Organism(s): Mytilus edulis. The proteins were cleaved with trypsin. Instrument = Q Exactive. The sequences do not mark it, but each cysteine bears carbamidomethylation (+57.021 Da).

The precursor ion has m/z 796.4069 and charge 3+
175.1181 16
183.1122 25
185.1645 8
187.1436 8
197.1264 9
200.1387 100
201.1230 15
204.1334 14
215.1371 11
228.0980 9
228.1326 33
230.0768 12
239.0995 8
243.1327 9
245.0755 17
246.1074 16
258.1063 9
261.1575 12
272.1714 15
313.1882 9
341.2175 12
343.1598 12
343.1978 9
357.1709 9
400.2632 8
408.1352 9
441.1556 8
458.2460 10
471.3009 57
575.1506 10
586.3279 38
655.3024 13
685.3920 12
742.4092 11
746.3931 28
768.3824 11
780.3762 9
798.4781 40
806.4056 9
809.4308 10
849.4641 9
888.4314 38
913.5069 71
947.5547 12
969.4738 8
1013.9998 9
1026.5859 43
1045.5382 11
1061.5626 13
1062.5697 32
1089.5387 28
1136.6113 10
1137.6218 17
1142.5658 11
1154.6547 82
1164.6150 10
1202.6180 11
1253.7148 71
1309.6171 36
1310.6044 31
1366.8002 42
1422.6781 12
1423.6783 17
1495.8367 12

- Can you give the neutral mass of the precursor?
  First m/z − 1.00728, then × 3: 2386.199 Da.

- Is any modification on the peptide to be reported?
  No, nothing to report.

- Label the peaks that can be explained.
  175.12: y(1), 272.17: y(2), 400.26: y(3), 471.30: y(4), 586.33: y(5), 685.39: y(6), 343.20: y(6)^2+, 798.48: y(7), 913.51: y(8), 1026.59: y(9), 1154.65: y(10), 1253.71: y(11), 1366.80: y(12), 228.13: b(2), 343.16: b(3), 1137.62: y(10)-17, 200.14: a(2), 245.08: internal-DE, 258.11: internal-EQ, 341.22: internal-QLV, 408.14: internal-DEY

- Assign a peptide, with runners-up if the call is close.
  NIDEYEEQLVQLDLVDAKPR
Confidence in the match: 99%
Alternatives: nothing close

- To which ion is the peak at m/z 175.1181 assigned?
  Ion: y(1). m/z: 175.1181. Corresponds to the last residue (R), charge 1+.

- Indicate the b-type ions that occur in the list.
  b2 and b3.